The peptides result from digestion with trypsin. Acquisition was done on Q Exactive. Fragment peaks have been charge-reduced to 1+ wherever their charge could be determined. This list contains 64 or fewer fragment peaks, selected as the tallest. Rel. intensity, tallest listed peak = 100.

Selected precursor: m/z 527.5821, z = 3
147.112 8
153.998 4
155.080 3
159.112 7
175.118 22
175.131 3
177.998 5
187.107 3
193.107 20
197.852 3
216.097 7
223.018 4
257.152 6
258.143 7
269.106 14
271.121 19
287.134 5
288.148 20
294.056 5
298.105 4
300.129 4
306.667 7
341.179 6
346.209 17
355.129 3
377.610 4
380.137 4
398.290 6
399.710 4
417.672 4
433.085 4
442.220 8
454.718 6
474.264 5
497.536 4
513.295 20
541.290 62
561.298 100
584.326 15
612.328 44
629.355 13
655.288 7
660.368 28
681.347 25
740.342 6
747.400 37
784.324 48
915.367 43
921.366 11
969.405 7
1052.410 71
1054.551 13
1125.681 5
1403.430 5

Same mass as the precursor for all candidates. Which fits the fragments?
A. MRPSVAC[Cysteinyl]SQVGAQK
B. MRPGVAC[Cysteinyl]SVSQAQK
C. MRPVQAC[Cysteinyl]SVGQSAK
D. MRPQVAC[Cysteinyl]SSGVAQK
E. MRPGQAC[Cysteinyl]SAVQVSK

Best fit: B

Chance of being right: 90%
Annotated peaks: 147.112 y(1); 155.080 internal PG; 159.112 internal SV-CO; 187.107 internal SV; 193.107 b(3)(2+); 216.097 internal SQ; 258.143 y(2)-NH3; 271.121 b(2)-NH3; 287.134 internal SQA; 288.148 b(2); 294.056 internal AC[Cysteinyl]; 306.667 b(6)(2+); 346.209 y(3); 417.672 b(7)(2+); 442.220 b(4); 474.264 y(4); 513.295 a(5); 541.290 b(5); 561.298 y(5); 612.328 b(6); 660.368 y(6); 747.400 y(7); 921.366 b(8); 969.405 y(8)